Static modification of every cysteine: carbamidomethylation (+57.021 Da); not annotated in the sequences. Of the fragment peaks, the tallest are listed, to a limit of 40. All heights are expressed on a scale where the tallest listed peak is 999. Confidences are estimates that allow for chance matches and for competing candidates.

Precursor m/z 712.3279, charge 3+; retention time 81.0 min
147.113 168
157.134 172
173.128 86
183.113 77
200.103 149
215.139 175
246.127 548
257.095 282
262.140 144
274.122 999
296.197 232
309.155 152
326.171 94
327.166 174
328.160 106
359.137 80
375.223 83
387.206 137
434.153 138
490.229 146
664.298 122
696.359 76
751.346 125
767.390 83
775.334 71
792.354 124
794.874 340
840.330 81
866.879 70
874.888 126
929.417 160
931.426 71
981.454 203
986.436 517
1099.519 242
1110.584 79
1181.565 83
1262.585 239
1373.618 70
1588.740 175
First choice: LCLCPTQYIGHQCELDK
Confidence: very high
Calculated monoisotopic mass: 2133.9646 Da
Mass error: -1.3 ppm
Share of listed intensity explained: 70%
Bonds covered: 12 of 16
Protein's organism: Dicentrarchus labrax
Measured neutral mass: 2133.962 Da
Residues whose order the peaks leave open: L1-C2, P5-Q7, C13-E14
Assignments: 147.113 (y(1)) | 246.127 (a(2)) | 262.140 (y(2)) | 274.122 (b(2)) | 309.155 (int PTQ-H2O) | 327.166 (int PTQ) | 359.137 (int CPT) | 375.223 (y(3)) | 387.206 (b(3)) | 434.153 (int CLC) | 490.229 (int PTQY) | 664.298 (y(5)) | 775.334 (y(6)-NH3) | 792.354 (y(6)) | 794.874 (y(13) 2+) | 874.888 (y(14) 2+) | 929.417 (y(7)) | 931.426 (y(15) 2+) | 986.436 (y(8)) | 1099.519 (y(9)) | 1262.585 (y(10)) | 1373.618 (y(11)-NH3) | 1588.740 (y(13))

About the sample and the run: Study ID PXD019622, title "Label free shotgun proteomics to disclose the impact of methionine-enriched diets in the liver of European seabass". Organism: Dicentrarchus labrax. The sample: material: liver; time: 85 days of feeding. Enzyme: trypsin. Instrument = Q Exactive.